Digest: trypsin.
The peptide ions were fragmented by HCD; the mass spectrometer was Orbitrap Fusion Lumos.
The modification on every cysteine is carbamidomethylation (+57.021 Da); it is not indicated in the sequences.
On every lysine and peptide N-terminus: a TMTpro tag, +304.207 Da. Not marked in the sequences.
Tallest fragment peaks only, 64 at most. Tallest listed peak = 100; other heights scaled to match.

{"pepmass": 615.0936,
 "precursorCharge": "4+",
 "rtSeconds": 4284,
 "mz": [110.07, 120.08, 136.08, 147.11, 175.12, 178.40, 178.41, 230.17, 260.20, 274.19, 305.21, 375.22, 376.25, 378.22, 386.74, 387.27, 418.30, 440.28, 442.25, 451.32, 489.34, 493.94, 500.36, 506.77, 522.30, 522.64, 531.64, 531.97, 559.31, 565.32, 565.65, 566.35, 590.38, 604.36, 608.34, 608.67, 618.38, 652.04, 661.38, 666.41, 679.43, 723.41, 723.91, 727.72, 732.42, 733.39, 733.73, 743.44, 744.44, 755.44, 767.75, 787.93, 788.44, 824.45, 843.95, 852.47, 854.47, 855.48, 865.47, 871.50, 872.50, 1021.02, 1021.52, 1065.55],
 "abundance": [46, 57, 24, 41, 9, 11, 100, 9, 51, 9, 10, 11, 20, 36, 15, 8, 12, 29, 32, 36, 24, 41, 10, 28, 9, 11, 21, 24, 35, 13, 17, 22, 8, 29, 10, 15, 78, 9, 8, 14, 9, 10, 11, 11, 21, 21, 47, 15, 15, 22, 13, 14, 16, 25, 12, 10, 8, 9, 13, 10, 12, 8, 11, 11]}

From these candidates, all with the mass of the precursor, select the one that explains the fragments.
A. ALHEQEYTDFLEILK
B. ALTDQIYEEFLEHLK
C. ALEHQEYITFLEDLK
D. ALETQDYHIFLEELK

Option C. The b and y ion matches total 9 for A, 4 for B, 11 for C and 4 for D.

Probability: 0.95
Marked peaks: 618.38 b3, 120.08 immonium F, 110.07 immonium H, 451.32 y1, 378.22 b4^2, 442.25 b5^2, 506.77 b6^2, 136.08 immonium Y, 489.34 b2, 755.44 b4, 376.25 b1, 788.44 y10^2 13C, 787.93 y10^2, 723.91 y9^2 13C, 305.21 whole tag, 723.41 y9^2, 679.43 y3, 590.38 a3